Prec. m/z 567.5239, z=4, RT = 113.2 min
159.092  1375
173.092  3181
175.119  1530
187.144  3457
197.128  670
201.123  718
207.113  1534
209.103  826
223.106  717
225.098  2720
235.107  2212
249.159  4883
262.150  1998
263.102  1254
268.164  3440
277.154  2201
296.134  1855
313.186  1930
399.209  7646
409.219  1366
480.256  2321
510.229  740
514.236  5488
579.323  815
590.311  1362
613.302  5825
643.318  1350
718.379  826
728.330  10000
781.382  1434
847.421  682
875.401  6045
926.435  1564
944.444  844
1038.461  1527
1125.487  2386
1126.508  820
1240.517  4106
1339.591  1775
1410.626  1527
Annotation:
m/z 173.092: b2
m/z 175.119: y1
m/z 201.123: internal LS
m/z 207.113: internal YA-28
m/z 209.103: internal HA
m/z 225.098: internal SH
m/z 235.107: internal YA
m/z 249.159: internal LY-28
m/z 262.150: y2
m/z 263.102: internal FD
m/z 268.164: b3-18
m/z 277.154: internal LY
m/z 296.134: internal SHA
m/z 399.209: y3
m/z 409.219: internal ALSH
m/z 514.236: y4
m/z 613.302: y5
m/z 728.330: y6
m/z 875.401: y7
m/z 1038.461: y8
m/z 1125.487: y9
m/z 1240.517: y10
m/z 1339.591: y11
m/z 1410.626: y12
Proposed peptides:
#1 ATLYALSHAVN[Deamidated]SYFDVDHSR: 98%
PTMs: deamidation on N11; Formula: C101H147N27O33; Matched intensity: 78%; Cleavages seen: 13 of 19; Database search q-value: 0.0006; Neutral mass: 2266.066 Da; Order taken from the database: A1-T2, L3-H8

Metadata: Proteins were cut into peptides with trypsin. Spectrometer: Q Exactive Plus.